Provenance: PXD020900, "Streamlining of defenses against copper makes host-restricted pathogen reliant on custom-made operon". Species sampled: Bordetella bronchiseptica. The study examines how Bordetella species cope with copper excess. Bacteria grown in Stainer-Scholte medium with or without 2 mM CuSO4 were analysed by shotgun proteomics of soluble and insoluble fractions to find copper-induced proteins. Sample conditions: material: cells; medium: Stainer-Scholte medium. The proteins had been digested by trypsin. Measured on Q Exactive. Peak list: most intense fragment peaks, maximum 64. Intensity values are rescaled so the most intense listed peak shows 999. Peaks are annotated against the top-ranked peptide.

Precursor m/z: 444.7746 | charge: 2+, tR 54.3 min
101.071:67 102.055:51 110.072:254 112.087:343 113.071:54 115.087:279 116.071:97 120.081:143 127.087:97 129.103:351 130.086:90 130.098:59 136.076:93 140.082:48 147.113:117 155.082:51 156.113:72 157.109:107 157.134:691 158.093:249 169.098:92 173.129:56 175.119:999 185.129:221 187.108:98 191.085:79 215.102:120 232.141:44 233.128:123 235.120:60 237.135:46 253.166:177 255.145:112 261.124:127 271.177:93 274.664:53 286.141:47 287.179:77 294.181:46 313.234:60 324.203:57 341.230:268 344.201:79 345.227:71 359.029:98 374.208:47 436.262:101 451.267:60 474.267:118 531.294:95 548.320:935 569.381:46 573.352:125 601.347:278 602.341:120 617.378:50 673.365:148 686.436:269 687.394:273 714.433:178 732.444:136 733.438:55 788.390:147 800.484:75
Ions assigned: 175.119: y_1 | 569.381: y_5 | 732.444: y_6 | 617.378: b_5 | 714.433: b_6 | 157.109: y_1-H2O | 158.093: y_1-NH3 | 255.145: y_2-NH3 | 686.436: a_6 | 436.262: precursor-NH3++ | 112.087: immonium R-NH3 | 136.076: immonium Y
Best candidate: RYIIAPR
Confidence: fair, 80%
Could also be: ALRPYLR - speculative, 5%
The evidence is split between these peptides.